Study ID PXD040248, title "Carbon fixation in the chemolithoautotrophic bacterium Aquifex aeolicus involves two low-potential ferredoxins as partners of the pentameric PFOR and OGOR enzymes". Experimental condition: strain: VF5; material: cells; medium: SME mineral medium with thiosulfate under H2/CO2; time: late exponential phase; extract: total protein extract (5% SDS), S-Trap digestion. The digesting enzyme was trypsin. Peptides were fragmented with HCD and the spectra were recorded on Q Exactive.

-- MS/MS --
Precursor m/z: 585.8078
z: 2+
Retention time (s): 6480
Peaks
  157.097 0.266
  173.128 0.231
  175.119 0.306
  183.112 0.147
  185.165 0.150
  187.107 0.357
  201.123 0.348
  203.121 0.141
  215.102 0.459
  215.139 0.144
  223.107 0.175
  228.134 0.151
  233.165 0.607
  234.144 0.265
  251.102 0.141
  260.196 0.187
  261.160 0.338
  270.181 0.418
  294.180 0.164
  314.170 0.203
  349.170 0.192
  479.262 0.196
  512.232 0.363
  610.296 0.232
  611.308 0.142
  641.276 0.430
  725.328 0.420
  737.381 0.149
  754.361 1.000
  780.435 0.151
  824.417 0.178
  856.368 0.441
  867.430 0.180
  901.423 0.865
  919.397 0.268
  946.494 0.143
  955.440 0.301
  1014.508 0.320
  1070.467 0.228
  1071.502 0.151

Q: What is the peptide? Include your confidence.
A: GVLFIEYDSK
Posterior probability: 99%

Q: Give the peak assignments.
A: b2 (157.10), y2 (234.14), b3 (270.18), y3 (349.17), y4 (512.23), y5 (641.28), y6 (754.36), y7 (901.42), y8 (1014.51)

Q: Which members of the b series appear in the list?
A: b2 and b3.

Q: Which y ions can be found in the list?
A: y2, y3, y4, y5, y6, y7 and y8.

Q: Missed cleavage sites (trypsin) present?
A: Count: 0.

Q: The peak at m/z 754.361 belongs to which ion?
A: It is y6 at m/z 754.361: the last 6 residues (IEYDSK), charge 1+.